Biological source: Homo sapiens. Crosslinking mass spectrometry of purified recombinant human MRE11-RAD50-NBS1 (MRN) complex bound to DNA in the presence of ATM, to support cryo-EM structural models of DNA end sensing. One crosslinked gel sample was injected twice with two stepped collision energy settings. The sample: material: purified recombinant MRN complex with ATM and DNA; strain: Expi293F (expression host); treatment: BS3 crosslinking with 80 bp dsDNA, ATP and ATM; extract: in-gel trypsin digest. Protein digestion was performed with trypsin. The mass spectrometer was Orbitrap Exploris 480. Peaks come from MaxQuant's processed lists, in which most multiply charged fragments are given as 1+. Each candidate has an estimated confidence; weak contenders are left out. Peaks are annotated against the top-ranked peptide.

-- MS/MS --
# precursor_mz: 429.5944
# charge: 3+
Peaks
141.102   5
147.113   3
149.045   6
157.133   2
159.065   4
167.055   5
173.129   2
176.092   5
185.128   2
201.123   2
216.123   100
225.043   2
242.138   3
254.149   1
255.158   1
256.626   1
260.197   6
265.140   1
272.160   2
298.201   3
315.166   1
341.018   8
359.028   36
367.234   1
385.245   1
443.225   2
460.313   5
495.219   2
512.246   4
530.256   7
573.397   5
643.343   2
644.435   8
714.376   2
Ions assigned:
m/z 147.113: y1
m/z 260.197: y2
m/z 460.313: y4
m/z 573.397: y5
m/z 644.435: y6
m/z 315.166: b2
m/z 443.225: b3
m/z 530.256: b4
m/z 643.343: b5
m/z 714.376: b6
m/z 512.246: b4-H2O
m/z 256.626: b4-H2O^2
Suggested sequence: K(cam)EQSLALSILK - 40% / (cam)-KEQSLALSILK - 25% / KE(cam)QSLALSILK - 5%
Same sequence; the site is what is uncertain.